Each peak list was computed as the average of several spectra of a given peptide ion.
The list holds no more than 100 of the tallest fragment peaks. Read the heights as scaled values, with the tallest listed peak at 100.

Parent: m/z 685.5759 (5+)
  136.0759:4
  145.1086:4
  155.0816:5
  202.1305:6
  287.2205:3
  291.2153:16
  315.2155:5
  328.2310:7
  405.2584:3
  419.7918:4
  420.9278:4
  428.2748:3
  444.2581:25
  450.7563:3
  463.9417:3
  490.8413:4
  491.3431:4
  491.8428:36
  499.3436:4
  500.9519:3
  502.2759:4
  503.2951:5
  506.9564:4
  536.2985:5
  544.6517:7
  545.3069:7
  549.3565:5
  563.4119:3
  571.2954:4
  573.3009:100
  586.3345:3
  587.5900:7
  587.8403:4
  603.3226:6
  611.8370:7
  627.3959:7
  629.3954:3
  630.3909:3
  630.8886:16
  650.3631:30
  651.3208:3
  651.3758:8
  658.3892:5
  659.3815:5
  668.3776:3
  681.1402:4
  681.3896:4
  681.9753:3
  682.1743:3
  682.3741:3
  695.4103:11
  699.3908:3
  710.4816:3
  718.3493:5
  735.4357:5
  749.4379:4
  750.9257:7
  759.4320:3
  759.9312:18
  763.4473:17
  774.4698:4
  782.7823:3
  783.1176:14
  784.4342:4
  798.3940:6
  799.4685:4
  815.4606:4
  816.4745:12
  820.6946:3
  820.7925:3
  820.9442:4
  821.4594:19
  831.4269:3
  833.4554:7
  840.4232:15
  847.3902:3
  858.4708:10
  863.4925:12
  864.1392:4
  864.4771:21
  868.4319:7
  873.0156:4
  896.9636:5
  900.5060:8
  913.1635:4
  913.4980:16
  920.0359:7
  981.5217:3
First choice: [iTRAQ4plex]-GIEEIFEDTNK[iTRAQ4plex]DIIEEYDK[iTRAQ4plex]FK[iTRAQ4plex]K[iTRAQ4plex]
Match probability: 0.99
Alternatives: none
Molecular formula: C142[13C]15H247N32[15N]5O47; Monoisotopic mass: 3422.8430 Da; Matched intensity: 62%; Backbone bonds with an ion: 19 of 21
Peak labels: 136.0759 (immonium Y); 145.1086 (intact tag); 202.1305 (b1); 287.2205 (a2); 291.2153 (y1); 315.2155 (b2); 328.2310 (y4 3+); 420.9278 (y6 3+); 444.2581 (b3); 463.9417 (y7 3+); 491.8428 (y4 2+); 502.2759 (internal-NK[iTRAQ4plex]D); 506.9564 (y8 3+); 544.6517 (y9 3+); 545.3069 (a4); 549.3565 (y5 2+); 563.4119 (y2); 573.3009 (b4); 603.3226 (internal-DTNK[iTRAQ4plex]); 630.8886 (y6 2+); 668.3776 (b5-H2O); 681.9753 (precursor-H2O 5+); 682.1743 (precursor-NH3 5+); 682.3741 (precursor-NH3 5+ isotope); 695.4103 (y7 2+); 710.4816 (y3); 749.4379 (y13 3+); 750.9257 (y8-H2O 2+); 759.9312 (y8 2+); 783.1176 (y14 3+); 816.4745 (y9 2+); 821.4594 (y15 3+); 833.4554 (b6); 840.4232 (b12 2+); 864.4771 (y16 3+); 873.0156 (y10 2+); 896.9636 (b13 2+); 913.4980 (y17 3+)

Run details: Sample organism: Plasmodium falciparum. Fragmentation was done with HCD.